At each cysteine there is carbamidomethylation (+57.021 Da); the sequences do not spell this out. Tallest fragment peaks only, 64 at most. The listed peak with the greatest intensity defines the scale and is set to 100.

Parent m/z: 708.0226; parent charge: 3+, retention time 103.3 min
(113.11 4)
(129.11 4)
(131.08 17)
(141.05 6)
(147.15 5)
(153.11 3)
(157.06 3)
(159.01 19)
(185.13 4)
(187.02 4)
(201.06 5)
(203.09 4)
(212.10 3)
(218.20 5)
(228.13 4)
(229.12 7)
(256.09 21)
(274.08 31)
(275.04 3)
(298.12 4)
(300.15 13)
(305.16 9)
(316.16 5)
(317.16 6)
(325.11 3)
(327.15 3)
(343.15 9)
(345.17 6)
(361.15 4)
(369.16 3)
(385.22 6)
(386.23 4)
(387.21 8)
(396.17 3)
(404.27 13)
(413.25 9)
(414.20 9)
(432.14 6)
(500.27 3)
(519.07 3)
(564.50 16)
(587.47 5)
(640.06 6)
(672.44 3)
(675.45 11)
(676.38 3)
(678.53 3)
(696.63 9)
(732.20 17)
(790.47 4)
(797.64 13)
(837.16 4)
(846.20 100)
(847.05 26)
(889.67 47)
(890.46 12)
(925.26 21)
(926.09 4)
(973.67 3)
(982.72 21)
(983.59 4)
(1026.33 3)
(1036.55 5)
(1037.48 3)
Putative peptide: ASDASPMAIIEFVDRDVSAK
Estimated confidence: 99%
Mods: none
Chemical formula: C91H148N24O32S
Backbone bonds with an ion: 15 of 19
Order not fixed by the main ion series: A1-S2, I10-E11, F12-V13, R15-D16
Interpreted peaks: 129.11: y1-H2O; 131.08: a2; 141.05: b2-H2O; 147.15: y1; 153.11: y3(2+); 159.01: b2; 201.06: y2-NH3; 218.20: y2; 256.09: b3-H2O; 274.08: b3; 305.16: y3; 317.16: a4; 327.15: b4-H2O; 345.17: b4; 387.21: y4-NH3; 404.27: y4; 432.14: b5; 564.50: y15(3+); 640.06: y11(2+); 675.45: y6; 676.38: y6+i; 696.63: y12(2+); 732.20: y13(2+); 790.47: y7; 797.64: y14(2+); 846.20: y15(2+); 889.67: y16(2+); 925.26: y17(2+); 982.72: y18(2+); 1036.55: y9; 1037.48: y9+i

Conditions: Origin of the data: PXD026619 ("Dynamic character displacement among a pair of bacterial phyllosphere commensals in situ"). The study covers Rhizobium sp. Leaf68 and Sphingomonas sp. Leaf257. Protease: trypsin. Instrument = Orbitrap Fusion; fragmentation = HCD. Fragment tolerance: 0.5 m/z.